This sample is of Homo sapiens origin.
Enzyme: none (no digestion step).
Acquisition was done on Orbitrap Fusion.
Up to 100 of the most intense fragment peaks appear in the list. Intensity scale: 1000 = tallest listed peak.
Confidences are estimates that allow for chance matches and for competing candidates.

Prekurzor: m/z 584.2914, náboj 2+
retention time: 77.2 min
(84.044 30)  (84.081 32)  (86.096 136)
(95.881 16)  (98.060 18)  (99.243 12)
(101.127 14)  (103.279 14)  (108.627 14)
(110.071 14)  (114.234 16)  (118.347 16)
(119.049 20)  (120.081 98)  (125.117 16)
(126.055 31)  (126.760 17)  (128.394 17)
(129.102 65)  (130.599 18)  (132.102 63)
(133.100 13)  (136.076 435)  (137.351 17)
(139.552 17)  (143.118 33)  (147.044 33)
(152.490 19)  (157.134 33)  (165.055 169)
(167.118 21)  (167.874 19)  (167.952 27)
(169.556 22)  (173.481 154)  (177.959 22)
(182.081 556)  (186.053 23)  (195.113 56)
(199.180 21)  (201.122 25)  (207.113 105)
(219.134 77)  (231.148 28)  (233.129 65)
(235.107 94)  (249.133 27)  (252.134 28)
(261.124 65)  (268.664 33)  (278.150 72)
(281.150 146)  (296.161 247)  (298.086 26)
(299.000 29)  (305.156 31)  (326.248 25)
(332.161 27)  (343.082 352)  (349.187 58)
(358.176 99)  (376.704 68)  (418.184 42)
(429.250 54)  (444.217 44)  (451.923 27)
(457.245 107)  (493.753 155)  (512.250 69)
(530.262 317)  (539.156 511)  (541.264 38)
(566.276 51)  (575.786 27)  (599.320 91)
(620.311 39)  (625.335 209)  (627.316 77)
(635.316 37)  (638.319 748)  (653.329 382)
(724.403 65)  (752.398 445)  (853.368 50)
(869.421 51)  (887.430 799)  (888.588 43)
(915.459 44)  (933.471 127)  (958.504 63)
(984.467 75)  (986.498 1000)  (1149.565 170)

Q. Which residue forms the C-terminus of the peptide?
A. Tyrosine, Y.

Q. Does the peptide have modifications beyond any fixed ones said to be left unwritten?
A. No reportable modification.

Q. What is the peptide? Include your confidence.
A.
1. YAPPTPPYVY: 99%

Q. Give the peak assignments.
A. Imm-Y at 136.076, int PP-CO at 167.118, y1 at 182.081, int PP at 195.113, a2 at 207.113, int PY-CO at 233.129, b2 at 235.107, int PY at 261.124, int PPT-H2O at 278.150, y2 at 281.150, int PPT at 296.161, b3 at 332.161, int PPY at 358.176, y3 at 444.217, int PPYV at 457.245, b5-H2O at 512.250, b5 at 530.262, y4 at 541.264, a6 at 599.320, b6 at 627.316, y5 at 638.319, int PPTPPY at 653.329, b8-H2O at 869.421, b8 at 887.430, y8-H2O at 915.459, y8 at 933.471, a9 at 958.504, b9 at 986.498

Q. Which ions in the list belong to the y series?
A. y1, y2, y3, y4, y5 and y8.

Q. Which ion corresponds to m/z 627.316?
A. At m/z 627.316: b6, corresponding to the first 6 residues (YAPPTP), charge 1+.

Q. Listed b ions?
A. b2, b3, b5, b6, b8 and b9.